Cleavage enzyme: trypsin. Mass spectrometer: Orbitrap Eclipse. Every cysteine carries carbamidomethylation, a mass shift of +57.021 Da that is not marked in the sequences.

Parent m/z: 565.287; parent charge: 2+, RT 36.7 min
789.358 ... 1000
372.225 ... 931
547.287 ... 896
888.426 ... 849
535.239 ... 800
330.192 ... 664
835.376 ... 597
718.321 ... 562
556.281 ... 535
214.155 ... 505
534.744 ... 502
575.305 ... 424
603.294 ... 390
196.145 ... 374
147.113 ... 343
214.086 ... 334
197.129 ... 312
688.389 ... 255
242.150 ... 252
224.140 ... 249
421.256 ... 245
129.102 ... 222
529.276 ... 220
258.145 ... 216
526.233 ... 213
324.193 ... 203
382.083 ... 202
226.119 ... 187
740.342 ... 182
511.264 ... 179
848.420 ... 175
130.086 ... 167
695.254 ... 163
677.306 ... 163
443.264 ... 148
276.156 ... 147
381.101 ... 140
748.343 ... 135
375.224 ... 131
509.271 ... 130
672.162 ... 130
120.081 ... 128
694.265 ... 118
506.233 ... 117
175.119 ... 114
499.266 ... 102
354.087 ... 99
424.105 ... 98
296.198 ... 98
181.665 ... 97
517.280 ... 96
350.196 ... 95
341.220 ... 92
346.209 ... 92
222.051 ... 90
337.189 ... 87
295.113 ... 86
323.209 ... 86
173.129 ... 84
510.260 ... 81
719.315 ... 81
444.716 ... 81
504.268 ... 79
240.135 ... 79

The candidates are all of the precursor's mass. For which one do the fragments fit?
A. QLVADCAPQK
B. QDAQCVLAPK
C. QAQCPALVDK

Final answer: A, QLVADCAPQK.

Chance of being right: 99%
Marked peaks: 147.113 -> y1, 372.225 -> y3, 443.264 -> y4, 603.294 -> y5, 718.321 -> y6, 789.358 -> y7, 888.426 -> y8, 444.716 -> y8(2+), 242.150 -> b2, 341.220 -> b3, 129.102 -> y1-H2O, 130.086 -> y1-NH3, 258.145 -> y2-NH3, 224.140 -> b2-H2O, 323.209 -> b3-H2O, 324.193 -> b3-NH3, 509.271 -> b5-H2O, 510.260 -> b5-NH3, 740.342 -> b7-H2O, 214.155 -> a2, 556.281 -> p-H2O(2+), 226.119 -> PQ internal